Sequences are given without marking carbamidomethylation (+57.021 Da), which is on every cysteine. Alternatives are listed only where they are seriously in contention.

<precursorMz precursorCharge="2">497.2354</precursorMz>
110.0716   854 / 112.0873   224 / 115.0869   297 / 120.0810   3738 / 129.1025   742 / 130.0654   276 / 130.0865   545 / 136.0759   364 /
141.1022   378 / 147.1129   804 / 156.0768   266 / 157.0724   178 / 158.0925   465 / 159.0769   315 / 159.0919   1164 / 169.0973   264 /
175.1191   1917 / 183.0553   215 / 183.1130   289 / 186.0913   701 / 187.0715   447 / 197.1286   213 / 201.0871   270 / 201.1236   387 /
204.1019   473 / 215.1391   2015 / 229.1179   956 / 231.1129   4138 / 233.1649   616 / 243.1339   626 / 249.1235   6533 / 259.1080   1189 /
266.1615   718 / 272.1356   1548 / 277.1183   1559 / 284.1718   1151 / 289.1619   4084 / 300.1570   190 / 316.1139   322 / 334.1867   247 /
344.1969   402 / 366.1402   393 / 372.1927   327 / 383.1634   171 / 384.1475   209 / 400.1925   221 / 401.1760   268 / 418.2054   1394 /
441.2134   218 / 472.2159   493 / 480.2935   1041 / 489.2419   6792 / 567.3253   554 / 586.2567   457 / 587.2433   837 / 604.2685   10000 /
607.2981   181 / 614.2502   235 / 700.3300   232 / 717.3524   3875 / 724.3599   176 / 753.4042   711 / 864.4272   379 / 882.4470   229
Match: EFIDAENR - very high, 99%
Modified residues: none
Calculated mass: 992.4563 Da
Intensity explained: 69%
Residues the ladder does not order: none
Annotated peaks:
mz,ion
112.0873,immonium R-NH3
120.0810,immonium F
158.0925,y1-NH3
159.0769,int. DA-CO
175.1191,y1
187.0715,int. DA
201.0871,int. AE
201.1236,int. ID-CO
229.1179,int. ID
249.1235,a2
259.1080,b2-H2O
272.1356,y2-NH3
277.1183,b2
289.1619,y2
300.1570,int. IDA
316.1139,int. DAE
372.1927,b3-H2O
400.1925,y3-H2O
401.1760,y3-NH3
418.2054,y3
472.2159,y4-NH3
489.2419,y4
586.2567,y5-H2O
587.2433,y5-NH3
604.2685,y5
700.3300,y6-NH3
717.3524,y6
864.4272,y7

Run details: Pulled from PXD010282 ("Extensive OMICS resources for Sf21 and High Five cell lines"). The study's record names Spodoptera frugiperda and Trichoplusia ni. Sample details: strain: Sf21; material: cells; extract: tryptic peptides, high pH reversed-phase prefractionated; method: MaxQuant Andromeda peak list, HCD FTMS. Proteins were cut into peptides with trypsin. Where isotope peaks gave a fragment's charge, it was converted to its singly charged m/z.